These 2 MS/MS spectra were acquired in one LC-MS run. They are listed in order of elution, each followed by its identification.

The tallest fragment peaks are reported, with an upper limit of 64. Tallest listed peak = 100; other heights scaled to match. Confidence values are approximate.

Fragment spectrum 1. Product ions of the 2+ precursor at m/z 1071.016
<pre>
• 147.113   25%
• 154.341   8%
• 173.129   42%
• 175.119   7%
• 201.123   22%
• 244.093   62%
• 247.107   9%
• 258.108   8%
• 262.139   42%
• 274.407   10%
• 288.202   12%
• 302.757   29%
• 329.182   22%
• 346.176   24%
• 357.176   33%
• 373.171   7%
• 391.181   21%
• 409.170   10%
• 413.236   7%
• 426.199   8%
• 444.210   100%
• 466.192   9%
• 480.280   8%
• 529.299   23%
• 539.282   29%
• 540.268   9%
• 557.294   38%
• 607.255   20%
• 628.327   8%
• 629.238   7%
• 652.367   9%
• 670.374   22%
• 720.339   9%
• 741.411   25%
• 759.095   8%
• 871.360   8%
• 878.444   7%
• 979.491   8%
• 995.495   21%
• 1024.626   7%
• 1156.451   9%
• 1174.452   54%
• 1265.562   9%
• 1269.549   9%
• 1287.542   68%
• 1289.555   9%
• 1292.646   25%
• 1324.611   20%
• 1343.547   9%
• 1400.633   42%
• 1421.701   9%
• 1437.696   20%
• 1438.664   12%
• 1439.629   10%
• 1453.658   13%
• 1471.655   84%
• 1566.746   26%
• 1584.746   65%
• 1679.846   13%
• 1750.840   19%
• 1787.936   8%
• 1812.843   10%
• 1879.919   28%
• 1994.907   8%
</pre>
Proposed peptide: SLQDIIAILGMDELSEEDK with a sodium ion in place of a proton (+21.982 Da) (unlocalised)
Confidence: 90%
Annotation: y1 147.113; a2 173.129; b2 201.123; int QD 244.093; y2 262.139; b3 329.182; int LQD 357.176; y3-18 373.171; y3 391.181; int DIIA 413.236; b4-18 426.199; b4 444.210; a5 529.299; b5-18 539.282; b5-17 540.268; b5 557.294; y5 607.255; b6-18 652.367; b6 670.374; y6 720.339; b7 741.411; y7 871.360; y10-18 1156.451; y10 1174.452; y11-18 1269.549; y11 1287.542; y12 1400.633; b13 1421.701; y13-18 1453.658; y13 1471.655; y14-18 1566.746; y14 1584.746; y15-18 1679.846; b16 1750.840; y16 1812.843; b17 1879.919; b18 1994.907

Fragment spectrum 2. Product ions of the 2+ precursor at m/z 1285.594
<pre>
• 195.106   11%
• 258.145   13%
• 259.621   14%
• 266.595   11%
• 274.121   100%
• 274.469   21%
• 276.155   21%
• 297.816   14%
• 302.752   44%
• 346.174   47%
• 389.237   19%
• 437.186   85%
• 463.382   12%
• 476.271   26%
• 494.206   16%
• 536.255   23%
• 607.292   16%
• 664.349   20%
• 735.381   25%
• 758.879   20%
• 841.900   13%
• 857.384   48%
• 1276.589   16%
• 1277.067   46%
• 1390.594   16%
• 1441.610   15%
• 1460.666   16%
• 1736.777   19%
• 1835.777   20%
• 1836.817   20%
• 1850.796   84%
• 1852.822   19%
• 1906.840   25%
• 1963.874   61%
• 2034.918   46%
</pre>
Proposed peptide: LC[+57.0215]YVALDFEQEMATAAASTSLEK plus a sodium ion in place of a proton (+21.982 Da), site not determined
Confidence: 90%
Annotation: y2-18 258.145; b2 274.121; y2 276.155; y3 389.237; b3 437.186; y4 476.271; int C[+57.0215]YVA 494.206; b4 536.255; b5 607.292; y6 664.349; y7 735.381; b7 857.384; p-18^2 1276.589; p-17^2 1277.067; b11 1390.594; b16 1835.777; y17 1850.796; b17 1906.840; y18 1963.874; y19 2034.918

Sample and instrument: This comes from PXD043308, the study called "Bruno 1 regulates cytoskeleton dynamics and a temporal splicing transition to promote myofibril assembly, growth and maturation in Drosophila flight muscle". Sample origin: Drosophila melanogaster. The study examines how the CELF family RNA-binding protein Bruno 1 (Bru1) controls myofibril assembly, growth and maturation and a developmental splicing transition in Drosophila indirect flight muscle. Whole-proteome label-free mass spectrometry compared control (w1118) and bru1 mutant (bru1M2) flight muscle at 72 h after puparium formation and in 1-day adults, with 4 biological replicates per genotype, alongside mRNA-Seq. Conditions of this sample: material: flight muscle. The digest was prepared with trypsin. Instrument: Q Exactive HF; fragmentation: HCD.